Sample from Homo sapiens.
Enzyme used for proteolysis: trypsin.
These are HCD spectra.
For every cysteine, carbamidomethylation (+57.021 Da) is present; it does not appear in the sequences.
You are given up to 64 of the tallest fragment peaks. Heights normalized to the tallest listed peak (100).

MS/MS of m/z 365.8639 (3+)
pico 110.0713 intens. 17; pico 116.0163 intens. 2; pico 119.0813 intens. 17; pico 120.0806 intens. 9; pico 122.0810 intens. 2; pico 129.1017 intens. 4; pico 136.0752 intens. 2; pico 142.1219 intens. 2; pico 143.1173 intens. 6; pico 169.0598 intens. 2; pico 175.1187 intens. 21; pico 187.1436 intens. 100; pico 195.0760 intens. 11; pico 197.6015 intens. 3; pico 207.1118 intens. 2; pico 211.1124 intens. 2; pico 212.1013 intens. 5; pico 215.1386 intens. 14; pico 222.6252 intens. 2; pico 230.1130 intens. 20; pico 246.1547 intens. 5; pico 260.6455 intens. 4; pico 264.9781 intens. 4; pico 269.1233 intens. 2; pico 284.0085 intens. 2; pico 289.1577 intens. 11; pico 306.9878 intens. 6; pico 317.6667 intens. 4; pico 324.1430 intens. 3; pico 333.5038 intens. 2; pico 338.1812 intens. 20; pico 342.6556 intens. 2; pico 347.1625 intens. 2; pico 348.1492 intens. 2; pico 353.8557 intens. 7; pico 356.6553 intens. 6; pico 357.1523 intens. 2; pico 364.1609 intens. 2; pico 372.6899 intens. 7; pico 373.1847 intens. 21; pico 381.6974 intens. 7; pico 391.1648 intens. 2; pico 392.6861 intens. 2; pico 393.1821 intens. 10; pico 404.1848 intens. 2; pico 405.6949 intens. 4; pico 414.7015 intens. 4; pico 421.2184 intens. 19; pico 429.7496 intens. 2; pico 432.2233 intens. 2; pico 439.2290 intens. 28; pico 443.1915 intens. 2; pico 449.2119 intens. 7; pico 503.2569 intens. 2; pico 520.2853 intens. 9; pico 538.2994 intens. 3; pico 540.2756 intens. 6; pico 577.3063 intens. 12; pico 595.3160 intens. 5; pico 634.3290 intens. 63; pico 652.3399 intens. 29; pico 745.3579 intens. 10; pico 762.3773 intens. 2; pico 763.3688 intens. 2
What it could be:
  TLTQGGVTYR, 99%
Molecular formula: C47H78N14O16 | Theoretical neutral mass: 1094.5720 Da | Explained intensity: 66% | Protein match: Four and a half LIM domains protein 3 (FHL3, Q13643) | Location: 168-177 | Residues whose order the peaks leave open: T1-L2, T3-Q4
Assigned peaks: 187.1436 a2 | 634.3290 y6-H2O | 652.3399 y6 | 439.2290 y3 | 175.1187 y1 | 338.1812 y2 | 230.1130 internal TQ | 421.2184 y3-H2O | 215.1386 b2 | 577.3063 y5-H2O | 289.1577 y5-H2O^2 | 520.2853 y4-H2O | 381.6974 y7-H2O^2 | 540.2756 b6-H2O | 595.3160 y5 | 212.1013 internal TQ-H2O | 260.6455 y4-H2O^2 | 317.6667 y6-H2O^2 | 538.2994 y4 | 763.3688 y7-NH3 | 211.1124 y3-H2O^2 | 432.2233 y8-H2O^2 | 136.0752 imm Y